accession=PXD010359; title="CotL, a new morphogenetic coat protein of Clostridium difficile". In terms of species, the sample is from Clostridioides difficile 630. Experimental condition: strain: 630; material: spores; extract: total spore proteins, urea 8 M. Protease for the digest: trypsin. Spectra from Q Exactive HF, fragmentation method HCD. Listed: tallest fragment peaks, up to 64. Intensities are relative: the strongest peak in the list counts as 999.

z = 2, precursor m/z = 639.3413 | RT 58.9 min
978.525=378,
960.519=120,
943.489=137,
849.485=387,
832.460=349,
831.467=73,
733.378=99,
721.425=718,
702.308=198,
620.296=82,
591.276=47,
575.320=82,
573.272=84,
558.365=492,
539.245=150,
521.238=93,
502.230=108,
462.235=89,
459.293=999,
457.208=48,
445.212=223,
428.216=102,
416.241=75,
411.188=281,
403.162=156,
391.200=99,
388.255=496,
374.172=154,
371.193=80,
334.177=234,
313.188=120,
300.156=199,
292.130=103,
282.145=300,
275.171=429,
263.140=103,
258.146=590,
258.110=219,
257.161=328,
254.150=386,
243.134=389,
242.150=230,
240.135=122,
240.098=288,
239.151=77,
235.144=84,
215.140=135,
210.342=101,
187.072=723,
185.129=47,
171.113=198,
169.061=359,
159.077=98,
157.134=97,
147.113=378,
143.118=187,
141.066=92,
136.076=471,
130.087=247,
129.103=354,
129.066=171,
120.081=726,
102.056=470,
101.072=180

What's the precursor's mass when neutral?
(m/z − 1.00728) × 2 = 1276.668 Da.

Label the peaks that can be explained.
y1 +K: 147.113
y2 +Q: 275.171
y3 +L: 388.255
y4 +A: 459.293
y5 +V: 558.365
y6 +Y: 721.425
y7 +Q: 849.485
y8 +E: 978.525
b2 +EG: 187.072
b3 +L: 300.156
y1-H2O: 129.103
y1-NH3: 130.087
y2-H2O: 257.161
y2-NH3: 258.146
y7-NH3: 832.460
y8-H2O: 960.519
b2-H2O: 169.061
b3-H2O: 282.145
b4-H2O: 411.188
b5-H2O: 539.245
b6-H2O: 702.308
a1: 102.056
a2: 159.077
GL-CO internal: 143.118
AL-CO internal: 157.134
GL internal: 171.113
AL internal: 185.129
LE-CO internal: 215.140
YV-CO internal: 235.144
EQ-H2O internal: 240.098
LQ internal: 242.150
LE internal: 243.134
EQ internal: 258.110
YV internal: 263.140
QY internal: 292.130
ALQ internal: 313.188
YVA internal: 334.177
LEQ internal: 371.193
QYV internal: 391.200
GLEQ internal: 428.216
QYVA internal: 462.235
Q immonium: 101.072
Y immonium: 136.076

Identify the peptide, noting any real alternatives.
EGLEQYVALQK [99%]

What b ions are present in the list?
b2 and b3.

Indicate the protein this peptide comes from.
Aminotransferase (aspB, Q18BK6), residues 388 to 398.